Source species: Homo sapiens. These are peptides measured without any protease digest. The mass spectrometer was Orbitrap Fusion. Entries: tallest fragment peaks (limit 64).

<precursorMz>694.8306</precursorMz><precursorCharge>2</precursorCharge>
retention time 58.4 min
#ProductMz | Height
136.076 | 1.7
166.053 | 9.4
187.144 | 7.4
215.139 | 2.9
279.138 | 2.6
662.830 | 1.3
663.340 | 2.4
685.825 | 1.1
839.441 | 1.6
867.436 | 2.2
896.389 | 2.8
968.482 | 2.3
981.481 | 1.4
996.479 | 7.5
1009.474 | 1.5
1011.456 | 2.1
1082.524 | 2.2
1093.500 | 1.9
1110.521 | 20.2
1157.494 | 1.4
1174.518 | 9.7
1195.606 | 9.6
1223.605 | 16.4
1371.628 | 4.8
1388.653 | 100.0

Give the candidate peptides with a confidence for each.
TLYERGFENIM(+15.99)
Assignment confidence: near certain, 99%
Runners-up: none close

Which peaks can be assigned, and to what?
166.053 y(1); 279.138 y(2); 1011.456 y(8); 1174.518 y(9); 215.139 b(2); 663.340 b(5); 867.436 b(7); 996.479 b(8); 1110.521 b(9); 1223.605 b(10); 1157.494 y(9)-NH3; 1093.500 b(9)-NH3; 187.144 a(2); 839.441 a(7); 968.482 a(8); 1082.524 a(9); 1195.606 a(10); 662.830 precursor-CH4SO^2; 685.825 precursor-H2O^2; 1388.653 precursor; 136.076 imm(Y)

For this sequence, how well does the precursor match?
The error is +1.8 ppm relative to the theoretical m/z of 694.8294.

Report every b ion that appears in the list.
b2, b5, b7, b8, b9 and b10.

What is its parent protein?
Transmembrane protein 214 (TMEM214, Q6NUQ4), residues 58 to 68.